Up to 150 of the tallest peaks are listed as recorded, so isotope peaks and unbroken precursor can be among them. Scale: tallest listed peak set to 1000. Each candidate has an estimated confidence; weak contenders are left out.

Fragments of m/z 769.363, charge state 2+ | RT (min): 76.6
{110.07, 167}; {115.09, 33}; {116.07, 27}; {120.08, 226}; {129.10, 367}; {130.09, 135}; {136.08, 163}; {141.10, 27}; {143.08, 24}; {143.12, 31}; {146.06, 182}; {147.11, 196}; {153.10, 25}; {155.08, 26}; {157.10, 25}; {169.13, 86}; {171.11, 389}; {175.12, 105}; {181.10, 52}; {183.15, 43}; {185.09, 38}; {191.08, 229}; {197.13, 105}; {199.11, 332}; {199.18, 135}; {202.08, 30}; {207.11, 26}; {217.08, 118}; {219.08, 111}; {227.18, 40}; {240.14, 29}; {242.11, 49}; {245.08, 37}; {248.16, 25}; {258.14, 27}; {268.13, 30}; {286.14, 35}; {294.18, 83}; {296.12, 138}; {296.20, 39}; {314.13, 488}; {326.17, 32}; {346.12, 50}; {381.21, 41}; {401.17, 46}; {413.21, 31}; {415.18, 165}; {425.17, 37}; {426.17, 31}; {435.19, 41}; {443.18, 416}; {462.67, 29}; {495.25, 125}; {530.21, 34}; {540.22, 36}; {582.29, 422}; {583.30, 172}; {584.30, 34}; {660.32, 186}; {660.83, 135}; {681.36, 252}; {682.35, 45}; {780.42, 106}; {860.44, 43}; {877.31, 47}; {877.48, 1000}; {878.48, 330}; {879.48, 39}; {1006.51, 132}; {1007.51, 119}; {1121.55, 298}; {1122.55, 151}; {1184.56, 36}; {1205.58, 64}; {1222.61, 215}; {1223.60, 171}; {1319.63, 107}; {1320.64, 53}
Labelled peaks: [(120.08, "imm. F"), (129.10, "y1-H2O"), (130.09, "y1-NH3"), (147.11, "y1"), (157.10, "internal SP-CO"), (169.13, "internal PV-CO"), (171.11, "internal PT-CO"), (181.10, "internal PT-H2O"), (185.09, "internal SP"), (191.08, "a2"), (197.13, "internal PV"), (199.11, "internal PT"), (202.08, "internal SN"), (217.08, "internal TD"), (219.08, "b2"), (245.08, "internal DE"), (268.13, "internal SPT-H2O"), (286.14, "internal SPT"), (294.18, "y2"), (296.12, "internal PTD-H2O"), (296.20, "internal PVV"), (314.13, "internal PTD"), (326.17, "internal EPV"), (346.12, "internal TDE"), (381.21, "y3"), (401.17, "internal SPTD"), (443.18, "internal PTDE"), (495.25, "y4"), (582.29, "y5"), (583.30, "y5 13C"), (584.30, "internal PVVSNS"), (660.32, "y12++"), (660.83, "y12++ 13C"), (681.36, "y6"), (780.42, "y7"), (860.44, "y8-NH3"), (877.48, "y8"), (878.48, "y8 13C"), (879.48, "y8 13C2"), (1006.51, "y9"), (1007.51, "y9 13C"), (1121.55, "y10"), (1122.55, "y10 13C"), (1319.63, "y12"), (1320.64, "y12 13C")]
Suggested sequence: MSPTDEPVVSNSFK (prob. 0.99)
PTMs: none; Molecular formula: C66H104N16O24S; Calculated monoisotopic mass: 1536.7130 Da; Intensity explained: 78%; Cleavages seen: 11 of 13; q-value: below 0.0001

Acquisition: The sample under study is from Glycine max. Leaf protein extracted with a plant total protein kit after methanol/acetone washes, tryptic digestion, shotgun LC-MS/MS on Orbitrap, Mascot search against soybean RefSeq. The sample: material: leaf; setting: growth chamber, vermiculite; time: 28 days after planting. The protease used was trypsin. Measured on Q Exactive HF.